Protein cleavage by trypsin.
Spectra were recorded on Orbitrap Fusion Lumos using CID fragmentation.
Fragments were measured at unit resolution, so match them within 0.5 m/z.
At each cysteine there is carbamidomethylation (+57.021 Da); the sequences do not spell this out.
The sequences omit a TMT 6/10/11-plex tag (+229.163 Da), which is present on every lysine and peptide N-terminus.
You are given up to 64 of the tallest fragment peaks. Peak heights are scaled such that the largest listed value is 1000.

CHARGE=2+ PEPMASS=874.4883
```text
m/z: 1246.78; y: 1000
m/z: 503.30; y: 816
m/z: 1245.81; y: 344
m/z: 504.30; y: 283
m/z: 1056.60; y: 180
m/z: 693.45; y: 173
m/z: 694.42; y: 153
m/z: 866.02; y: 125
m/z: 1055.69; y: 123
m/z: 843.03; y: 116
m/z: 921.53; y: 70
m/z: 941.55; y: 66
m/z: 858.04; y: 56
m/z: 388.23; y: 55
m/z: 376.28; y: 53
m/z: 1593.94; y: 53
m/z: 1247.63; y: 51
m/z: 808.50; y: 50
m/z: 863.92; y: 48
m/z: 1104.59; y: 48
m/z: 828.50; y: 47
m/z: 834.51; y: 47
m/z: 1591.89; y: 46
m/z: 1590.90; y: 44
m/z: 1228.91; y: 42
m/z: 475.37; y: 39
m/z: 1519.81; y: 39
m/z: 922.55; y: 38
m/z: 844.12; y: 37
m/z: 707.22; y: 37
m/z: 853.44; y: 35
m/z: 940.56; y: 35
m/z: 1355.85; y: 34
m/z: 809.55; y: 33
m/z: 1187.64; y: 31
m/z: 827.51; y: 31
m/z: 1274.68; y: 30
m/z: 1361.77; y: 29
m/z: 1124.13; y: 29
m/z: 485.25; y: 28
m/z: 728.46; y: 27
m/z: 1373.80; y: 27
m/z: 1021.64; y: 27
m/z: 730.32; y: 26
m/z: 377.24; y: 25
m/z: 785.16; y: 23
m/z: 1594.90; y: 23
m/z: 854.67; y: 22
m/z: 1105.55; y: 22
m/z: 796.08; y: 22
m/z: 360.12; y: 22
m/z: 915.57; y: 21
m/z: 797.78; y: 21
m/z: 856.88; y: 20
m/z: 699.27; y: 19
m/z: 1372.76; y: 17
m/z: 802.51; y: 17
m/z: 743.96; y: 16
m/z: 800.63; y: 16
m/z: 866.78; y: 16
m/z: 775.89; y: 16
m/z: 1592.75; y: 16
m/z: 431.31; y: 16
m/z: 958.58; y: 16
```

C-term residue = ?
K, lysine.

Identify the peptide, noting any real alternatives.
GTDPQVIDMSVK
How sure: 99%

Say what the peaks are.
* 503.30 = b_3
* 1245.81 = y_9
* 504.30 = b_3 iso1
* 693.45 = y_4
* 1055.69 = b_8
* 921.53 = y_6
* 388.23 = b_2
* 376.28 = y_1
* 808.50 = y_5
* 940.56 = b_7
* 1355.85 = b_11-17
* 827.51 = b_6
* 485.25 = b_3-18
* 728.46 = b_5
* 1372.76 = b_11

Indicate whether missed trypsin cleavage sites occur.
The peptide contains none.